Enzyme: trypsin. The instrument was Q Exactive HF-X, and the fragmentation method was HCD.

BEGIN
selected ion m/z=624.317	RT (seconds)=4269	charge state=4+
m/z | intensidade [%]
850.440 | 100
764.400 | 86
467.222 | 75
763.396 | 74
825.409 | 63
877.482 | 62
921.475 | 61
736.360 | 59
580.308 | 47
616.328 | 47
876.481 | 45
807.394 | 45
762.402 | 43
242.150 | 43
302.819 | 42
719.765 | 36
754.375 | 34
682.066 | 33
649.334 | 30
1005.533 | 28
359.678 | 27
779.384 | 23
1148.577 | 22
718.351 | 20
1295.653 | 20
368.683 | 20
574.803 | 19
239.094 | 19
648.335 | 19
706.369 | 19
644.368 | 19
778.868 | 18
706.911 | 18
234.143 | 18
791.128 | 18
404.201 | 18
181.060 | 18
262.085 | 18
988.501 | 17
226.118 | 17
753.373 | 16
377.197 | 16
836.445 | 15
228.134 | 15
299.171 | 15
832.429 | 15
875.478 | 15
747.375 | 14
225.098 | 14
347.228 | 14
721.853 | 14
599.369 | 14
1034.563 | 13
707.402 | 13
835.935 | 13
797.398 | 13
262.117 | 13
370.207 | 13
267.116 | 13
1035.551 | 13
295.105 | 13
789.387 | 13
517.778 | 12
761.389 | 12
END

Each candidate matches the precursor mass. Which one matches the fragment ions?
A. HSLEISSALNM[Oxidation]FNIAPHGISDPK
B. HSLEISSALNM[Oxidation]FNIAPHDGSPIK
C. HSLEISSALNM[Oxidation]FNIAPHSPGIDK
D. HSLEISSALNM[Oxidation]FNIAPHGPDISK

It's D: HSLEISSALNM[Oxidation]FNIAPHGPDISK.

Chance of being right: 99%
Annotation:
b2+: 225.098
int(LN): 228.134
y2+: 234.143
int(NM[Oxidation]): 262.085
int(FN): 262.117
int(ALN): 299.171
y3+: 347.228
b7-H2O++: 368.683
y7++: 377.197
b8-H2O++: 404.201
b4+: 467.222
y10++: 517.778
y11++: 574.803
b5+: 580.308
y6+: 616.328
y12++: 648.335
b6-H2O+: 649.334
y13++: 721.853
b7-H2O+: 736.360
b7+: 754.375
y14++: 778.868
b8-H2O+: 807.394
b8+: 825.409
y8-H2O+: 832.429
y8+: 850.440
y9+: 921.475
y10+: 1034.563
y12+: 1295.653